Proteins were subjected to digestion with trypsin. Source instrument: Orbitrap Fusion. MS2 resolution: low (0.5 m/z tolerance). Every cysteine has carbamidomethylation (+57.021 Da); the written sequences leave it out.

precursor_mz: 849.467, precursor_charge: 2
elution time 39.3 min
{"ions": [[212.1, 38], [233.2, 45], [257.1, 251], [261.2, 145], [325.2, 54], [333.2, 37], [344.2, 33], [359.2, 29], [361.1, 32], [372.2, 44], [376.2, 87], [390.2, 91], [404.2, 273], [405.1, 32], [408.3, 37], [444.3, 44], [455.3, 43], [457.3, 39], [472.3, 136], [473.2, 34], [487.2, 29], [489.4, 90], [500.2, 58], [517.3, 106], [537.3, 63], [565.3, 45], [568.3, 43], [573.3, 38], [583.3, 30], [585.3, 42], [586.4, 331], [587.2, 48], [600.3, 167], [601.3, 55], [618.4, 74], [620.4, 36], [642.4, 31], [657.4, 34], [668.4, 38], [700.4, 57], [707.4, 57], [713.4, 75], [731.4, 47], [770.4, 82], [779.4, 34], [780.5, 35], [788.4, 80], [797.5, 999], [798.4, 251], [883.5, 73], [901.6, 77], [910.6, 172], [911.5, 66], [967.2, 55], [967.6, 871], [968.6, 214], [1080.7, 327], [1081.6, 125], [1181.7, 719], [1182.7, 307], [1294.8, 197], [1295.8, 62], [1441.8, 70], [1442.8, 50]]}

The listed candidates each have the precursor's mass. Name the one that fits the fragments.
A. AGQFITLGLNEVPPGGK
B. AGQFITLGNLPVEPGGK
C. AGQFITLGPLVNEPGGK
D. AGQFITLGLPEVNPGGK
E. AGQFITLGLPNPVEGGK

Pick E, AGQFITLGLPNPVEGGK.

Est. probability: 0.99
Marked peaks: b3 = 257.1, y3 = 261.2, y4-H2O = 372.2, a4 = 376.2, y4 = 390.2, b4 = 404.2, b4 13C = 405.1, y5-NH3 = 472.3, y5-NH3 13C = 473.2, y5 or a5 = 489.4, b5-NH3 = 500.2, b5 = 517.3, y6-H2O = 568.3, y6 = 586.4, y6 13C = 587.2, b6-H2O = 600.3, b6 = 618.4, y7 = 700.4, b7-H2O = 713.4, b7 = 731.4, b8-H2O = 770.4, y8-H2O = 779.4, y8-NH3 = 780.5, b8 = 788.4, y8 = 797.5, y8 13C = 798.4, b9-H2O = 883.5, b9 = 901.6, y9 = 910.6, y9 13C = 911.5, y10 = 967.6, y10 13C = 968.6, y11 = 1080.7, y11 13C = 1081.6, y12 = 1181.7, y12 13C = 1182.7, y13 = 1294.8, y13 13C = 1295.8, y14 = 1441.8, y14 13C = 1442.8